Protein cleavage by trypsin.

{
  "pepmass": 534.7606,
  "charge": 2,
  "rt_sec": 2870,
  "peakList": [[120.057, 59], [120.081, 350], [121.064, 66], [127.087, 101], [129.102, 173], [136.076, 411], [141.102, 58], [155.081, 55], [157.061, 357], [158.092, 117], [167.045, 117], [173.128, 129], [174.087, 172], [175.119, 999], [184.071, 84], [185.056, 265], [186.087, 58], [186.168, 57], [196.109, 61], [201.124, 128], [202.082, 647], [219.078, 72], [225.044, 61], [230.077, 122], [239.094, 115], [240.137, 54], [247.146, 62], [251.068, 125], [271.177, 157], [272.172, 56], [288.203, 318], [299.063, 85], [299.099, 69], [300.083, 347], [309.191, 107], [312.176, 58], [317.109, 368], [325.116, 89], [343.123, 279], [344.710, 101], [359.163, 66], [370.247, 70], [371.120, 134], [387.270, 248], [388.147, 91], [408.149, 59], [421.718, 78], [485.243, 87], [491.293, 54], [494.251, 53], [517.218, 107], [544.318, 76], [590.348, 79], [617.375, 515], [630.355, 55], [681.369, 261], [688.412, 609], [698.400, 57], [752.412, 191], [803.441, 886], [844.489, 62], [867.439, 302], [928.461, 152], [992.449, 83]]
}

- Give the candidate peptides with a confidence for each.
  SNDAM[Oxidation]FVIR, probability 99%

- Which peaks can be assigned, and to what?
    175.119 y1
  288.203 y2
  387.270 y3
  681.369 y5
  752.412 y6
  867.439 y7
  202.082 b2
  317.109 b3
  388.147 b4
  158.092 y1-NH3
  271.177 y2-NH3
  370.247 y3-NH3
  617.375 y5-CH4SO
  688.412 y6-CH4SO
  803.441 y7-CH4SO
  184.071 b2-H2O
  185.056 b2-NH3
  299.099 b3-H2O
  300.083 b3-NH3
  371.120 b4-NH3
  174.087 a2
  219.078 int AM[Oxidation]
  230.077 int ND
  247.146 int FV
  120.081 Imm-F

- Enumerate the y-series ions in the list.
  y1, y2, y3, y5, y6 and y7.

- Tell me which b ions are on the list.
  b2, b3 and b4.

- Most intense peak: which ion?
  m/z 175.119 is due to y1, that is, the last residue (R), charge 1+.